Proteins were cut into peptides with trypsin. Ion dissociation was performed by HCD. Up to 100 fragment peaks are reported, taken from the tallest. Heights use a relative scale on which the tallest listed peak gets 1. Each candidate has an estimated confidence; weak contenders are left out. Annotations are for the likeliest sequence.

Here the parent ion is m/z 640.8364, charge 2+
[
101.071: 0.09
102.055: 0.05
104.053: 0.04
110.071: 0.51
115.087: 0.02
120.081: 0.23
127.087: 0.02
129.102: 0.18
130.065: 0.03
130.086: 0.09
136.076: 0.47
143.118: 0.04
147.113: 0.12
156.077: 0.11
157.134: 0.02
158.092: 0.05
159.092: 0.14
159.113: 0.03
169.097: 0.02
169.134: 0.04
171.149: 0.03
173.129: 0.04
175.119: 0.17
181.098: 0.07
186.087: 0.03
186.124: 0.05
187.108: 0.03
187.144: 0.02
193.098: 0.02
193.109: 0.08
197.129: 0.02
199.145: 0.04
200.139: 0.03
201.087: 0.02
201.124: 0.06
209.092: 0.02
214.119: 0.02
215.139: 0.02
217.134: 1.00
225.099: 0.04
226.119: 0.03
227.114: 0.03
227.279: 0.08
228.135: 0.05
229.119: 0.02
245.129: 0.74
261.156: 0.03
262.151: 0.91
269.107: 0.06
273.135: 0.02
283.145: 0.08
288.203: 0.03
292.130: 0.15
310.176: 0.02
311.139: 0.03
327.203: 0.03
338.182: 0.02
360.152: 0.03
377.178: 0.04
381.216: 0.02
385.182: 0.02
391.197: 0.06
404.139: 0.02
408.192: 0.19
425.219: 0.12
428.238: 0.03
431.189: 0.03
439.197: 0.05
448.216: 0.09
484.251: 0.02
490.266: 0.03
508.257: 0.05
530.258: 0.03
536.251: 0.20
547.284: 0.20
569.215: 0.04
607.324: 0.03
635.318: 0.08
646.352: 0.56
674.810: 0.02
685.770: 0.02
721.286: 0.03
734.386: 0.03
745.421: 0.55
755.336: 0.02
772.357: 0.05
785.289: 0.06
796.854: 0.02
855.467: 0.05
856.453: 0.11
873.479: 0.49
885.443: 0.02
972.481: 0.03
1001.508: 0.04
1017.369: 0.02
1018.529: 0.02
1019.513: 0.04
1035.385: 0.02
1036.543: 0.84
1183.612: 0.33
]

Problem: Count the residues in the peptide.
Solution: The peptide has 11 residues.

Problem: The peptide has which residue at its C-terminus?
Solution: Arginine, i.e. R.

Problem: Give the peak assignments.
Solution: y(1) = 175.119; y(2) = 262.151; y(3) = 377.178; y(4) = 448.216; y(5) = 547.284; y(6) = 646.352; y(7) = 745.421; y(8) = 873.479; y(9) = 1036.543; y(10) = 1183.612; b(2) = 245.129; b(3) = 408.192; b(4) = 536.251; b(5) = 635.318; b(6) = 734.386; b(9) = 1019.513; y(1)-17 = 158.092; y(3)-17 = 360.152; y(4)-17 = 431.189; y(5)-17 = 530.258; y(8)-18 = 855.467; y(8)-17 = 856.453; y(8)-18^2 = 428.238; y(9)-18 = 1018.529; b(9)-18 = 1001.508; a(2) = 217.134; a(4) = 508.257; a(5) = 607.324; VV-28 internal = 171.149; VV internal = 199.145; QV-28 internal = 200.139; QV internal = 228.135; FY-28 internal = 283.145; YQ internal = 292.130; FY internal = 311.139; QVV internal = 327.203; YQV internal = 391.197; FYQ internal = 439.197; YQVV internal = 490.266; immonium Q = 101.071; immonium F = 120.081; immonium Y = 136.076

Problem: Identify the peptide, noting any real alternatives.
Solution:
- PFYQVVVADSR (0.99)

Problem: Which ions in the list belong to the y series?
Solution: y1, y2, y3, y4, y5, y6, y7, y8, y9 and y10.

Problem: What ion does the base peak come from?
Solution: The annotation at m/z 217.134 is a(2), which stands for the first 2 residues (PF), charge 1+, minus CO.

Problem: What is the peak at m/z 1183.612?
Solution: The signal at m/z 1183.612 is annotated y(10): the last 10 residues (FYQVVVADSR), charge 1+.

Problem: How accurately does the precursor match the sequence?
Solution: Calculated m/z: 640.8353; error: +1.7 ppm.